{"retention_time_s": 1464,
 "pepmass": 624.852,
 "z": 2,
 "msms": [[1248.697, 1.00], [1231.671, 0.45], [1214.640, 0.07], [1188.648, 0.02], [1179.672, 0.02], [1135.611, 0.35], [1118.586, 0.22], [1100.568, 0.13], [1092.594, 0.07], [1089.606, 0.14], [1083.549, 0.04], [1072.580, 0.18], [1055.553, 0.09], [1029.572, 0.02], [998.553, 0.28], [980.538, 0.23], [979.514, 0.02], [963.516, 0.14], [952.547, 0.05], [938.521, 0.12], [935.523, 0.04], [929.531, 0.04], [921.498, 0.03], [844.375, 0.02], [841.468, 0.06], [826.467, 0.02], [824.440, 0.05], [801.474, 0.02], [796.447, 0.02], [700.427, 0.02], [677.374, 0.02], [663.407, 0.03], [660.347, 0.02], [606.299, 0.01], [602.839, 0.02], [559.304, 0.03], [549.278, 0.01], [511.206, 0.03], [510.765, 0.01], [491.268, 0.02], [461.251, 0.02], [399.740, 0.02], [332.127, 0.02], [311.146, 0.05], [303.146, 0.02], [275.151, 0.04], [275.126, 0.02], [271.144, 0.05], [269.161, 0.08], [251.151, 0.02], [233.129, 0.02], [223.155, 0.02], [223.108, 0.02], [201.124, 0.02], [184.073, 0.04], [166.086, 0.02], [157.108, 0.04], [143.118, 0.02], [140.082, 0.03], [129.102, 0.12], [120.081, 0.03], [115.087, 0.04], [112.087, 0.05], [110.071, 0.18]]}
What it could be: {"RYQTKFRHL": "99%"}
Mods: none
Monoisotopic mass: 1247.6887 Da
Backbone bonds with an ion: 8 of 8
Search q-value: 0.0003
From protein: Centrosomal protein of 89 kDa (CEP89, Q96ST8)
Organism: Homo sapiens
Order not shown by the fragments: none
Marked peaks: imm(H) = 110.071, imm(R-NH3) = 112.087, imm(F) = 120.081, y2-H2O = 251.151, y2 = 269.161, b2-NH3 = 303.146, b4 = 549.278, b8++ = 559.304, b5-NH3 = 660.347, b5 = 677.374, y5 = 700.427, a6 = 796.447, y6 = 801.474, b6 = 824.440, y7 = 929.531, a7 = 952.547, b7-NH3 = 963.516, b7 = 980.538, y8 = 1092.594, b8-NH3 = 1100.568, precursor = 1248.697

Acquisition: Sample source (organism): Homo sapiens. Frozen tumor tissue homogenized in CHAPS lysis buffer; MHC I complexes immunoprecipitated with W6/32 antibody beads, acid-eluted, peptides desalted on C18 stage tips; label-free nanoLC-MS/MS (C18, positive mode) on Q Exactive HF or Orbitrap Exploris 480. Conditions of this sample: material: lung tumor tissue; clinical group: non-small cell lung carcinoma; extract: MHC class I immunoprecipitation (W6/32), eluted peptides. The peptides went into the measurement without being digested by a protease.